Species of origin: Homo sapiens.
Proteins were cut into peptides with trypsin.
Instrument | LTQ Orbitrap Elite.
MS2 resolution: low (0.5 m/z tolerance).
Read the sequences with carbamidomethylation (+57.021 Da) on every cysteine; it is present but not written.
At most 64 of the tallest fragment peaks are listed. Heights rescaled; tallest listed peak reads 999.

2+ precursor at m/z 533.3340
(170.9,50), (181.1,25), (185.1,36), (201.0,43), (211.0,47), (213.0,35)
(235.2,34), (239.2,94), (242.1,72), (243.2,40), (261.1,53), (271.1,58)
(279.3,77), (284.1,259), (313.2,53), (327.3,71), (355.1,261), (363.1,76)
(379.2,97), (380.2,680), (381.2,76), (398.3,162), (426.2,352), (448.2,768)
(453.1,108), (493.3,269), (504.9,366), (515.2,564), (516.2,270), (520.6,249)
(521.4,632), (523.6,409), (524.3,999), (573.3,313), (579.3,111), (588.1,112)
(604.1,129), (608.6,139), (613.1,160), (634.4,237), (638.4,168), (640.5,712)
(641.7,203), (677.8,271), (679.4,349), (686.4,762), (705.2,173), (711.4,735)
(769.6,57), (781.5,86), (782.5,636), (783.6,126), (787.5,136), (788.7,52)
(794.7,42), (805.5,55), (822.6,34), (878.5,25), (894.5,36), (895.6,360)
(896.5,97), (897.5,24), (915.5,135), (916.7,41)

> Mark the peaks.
{"y2 +QK[Label:2H(4)]": 279.3, "y3 +T": 380.2, "y4 +L": 493.3, "y5 +F": 640.5, "y6 +A": 711.4, "y7 +A": 782.5, "y8 +L": 895.6, "y8²⁺": 448.2, "y9²⁺ +I": 504.9, "b3 +GIL": 284.1, "b4 +A": 355.1, "b5 +A": 426.2, "b6 +F": 573.3, "b7 +L": 686.4, "b8 +T": 787.5, "b9 +Q": 915.5, "y2-H2O": 261.1, "y8-NH3": 878.5, "a4": 327.3, "a5": 398.3, "p-H2O²⁺": 524.3, "y3+i": 381.2, "y7+i": 783.6, "b8+i": 788.7, "y8+i": 896.5, "b9+i": 916.7}

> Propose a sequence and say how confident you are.
GILAAFLTQK[Label:2H(4)] 99%

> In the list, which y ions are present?
y2, y3, y4, y5, y6, y7, y8 and y9.

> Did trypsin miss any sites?
Missed sites: 0.

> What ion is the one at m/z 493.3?
The ion y4 accounts for m/z 493.3: the last 4 residues (LTQK), charge 1+.